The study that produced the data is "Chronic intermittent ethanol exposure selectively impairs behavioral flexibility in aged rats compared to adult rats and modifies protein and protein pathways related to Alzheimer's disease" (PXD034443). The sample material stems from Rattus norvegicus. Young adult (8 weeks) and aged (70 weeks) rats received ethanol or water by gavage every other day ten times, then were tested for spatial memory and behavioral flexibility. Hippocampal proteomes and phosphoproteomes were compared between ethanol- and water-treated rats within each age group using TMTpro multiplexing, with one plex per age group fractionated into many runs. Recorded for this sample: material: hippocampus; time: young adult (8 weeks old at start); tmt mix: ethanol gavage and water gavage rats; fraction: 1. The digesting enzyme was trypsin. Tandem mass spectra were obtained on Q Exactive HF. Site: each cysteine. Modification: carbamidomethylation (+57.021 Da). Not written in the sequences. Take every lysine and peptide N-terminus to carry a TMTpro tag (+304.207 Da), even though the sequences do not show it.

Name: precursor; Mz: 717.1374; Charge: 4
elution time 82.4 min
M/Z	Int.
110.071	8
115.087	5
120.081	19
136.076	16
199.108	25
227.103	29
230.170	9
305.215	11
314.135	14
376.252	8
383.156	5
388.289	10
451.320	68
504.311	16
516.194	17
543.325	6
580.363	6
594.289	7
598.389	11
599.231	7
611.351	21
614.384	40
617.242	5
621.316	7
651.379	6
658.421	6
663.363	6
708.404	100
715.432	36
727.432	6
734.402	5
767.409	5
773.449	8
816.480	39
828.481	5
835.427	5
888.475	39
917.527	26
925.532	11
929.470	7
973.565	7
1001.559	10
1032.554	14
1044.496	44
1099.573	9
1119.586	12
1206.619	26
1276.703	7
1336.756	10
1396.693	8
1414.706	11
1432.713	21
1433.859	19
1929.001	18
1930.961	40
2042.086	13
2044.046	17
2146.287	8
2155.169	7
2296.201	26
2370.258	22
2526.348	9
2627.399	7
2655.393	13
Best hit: AQFDYDPQKDDLIPCK
Reliability: 99%
PTMs: only the fixed ones | Formula: C110[13C]21H204N24[15N]6O38S | Intensity explained: 38% | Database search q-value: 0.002 | Neutral mass: 2864.520 Da
Annotated peaks: 451.320 is y1, 611.351 is y2, 708.404 is y3, 376.252 is b1, 504.311 is b2, 651.379 is b3, 929.470 is b5, 1044.496 is b6, 1099.573 is y13-NH3 2+, 1119.586 is b14-NH3 2+, 658.421 is int. PQK, 663.363 is int. KDD, 773.449 is int. DPQK, 888.475 is int. PQKDD, 1001.559 is int. PQKDDL, 120.081 is imm. F, 136.076 is imm. Y, 305.215 is cleaved tag